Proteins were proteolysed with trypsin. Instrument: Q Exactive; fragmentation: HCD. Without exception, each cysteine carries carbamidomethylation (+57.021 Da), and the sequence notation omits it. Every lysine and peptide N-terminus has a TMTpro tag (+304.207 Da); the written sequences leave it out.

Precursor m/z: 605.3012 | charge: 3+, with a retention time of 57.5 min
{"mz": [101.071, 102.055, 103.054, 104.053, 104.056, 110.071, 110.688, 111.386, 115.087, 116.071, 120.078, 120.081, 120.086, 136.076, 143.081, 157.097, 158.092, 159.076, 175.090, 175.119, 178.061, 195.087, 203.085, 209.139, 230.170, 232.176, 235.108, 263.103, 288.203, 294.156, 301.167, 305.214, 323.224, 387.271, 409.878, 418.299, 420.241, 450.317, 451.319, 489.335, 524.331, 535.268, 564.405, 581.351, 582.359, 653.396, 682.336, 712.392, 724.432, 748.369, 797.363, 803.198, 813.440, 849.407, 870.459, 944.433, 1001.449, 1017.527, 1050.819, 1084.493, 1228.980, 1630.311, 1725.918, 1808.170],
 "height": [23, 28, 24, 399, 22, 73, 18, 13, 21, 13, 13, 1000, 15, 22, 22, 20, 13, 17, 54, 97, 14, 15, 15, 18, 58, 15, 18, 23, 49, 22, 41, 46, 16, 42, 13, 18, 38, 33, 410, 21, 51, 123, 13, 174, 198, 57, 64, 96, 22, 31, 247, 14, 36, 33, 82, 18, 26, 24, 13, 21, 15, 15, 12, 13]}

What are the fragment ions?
{"175.119": "y1", "288.203": "y2", "387.271": "y3", "524.331": "y4", "581.351": "y5", "712.392": "y6", "813.440": "y7", "870.459": "y8", "1017.527": "y9", "420.241": "b1", "535.268": "b2", "682.336": "b3", "797.363": "b4", "944.433": "b5", "1001.449": "b6", "158.092": "y1-17", "1084.493": "b7-18", "159.076": "GT internal", "195.087": "GH internal", "235.108": "DF-28 internal", "263.103": "DF internal", "294.156": "GHV internal", "104.053": "immonium M", "110.071": "immonium H", "120.081": "immonium F", "305.214": "intact tag"}

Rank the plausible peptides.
{"DDFDFGTMGHVIR": "very high"}

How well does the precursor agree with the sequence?
Calculated m/z 605.3003 implies an error of +1.5 ppm.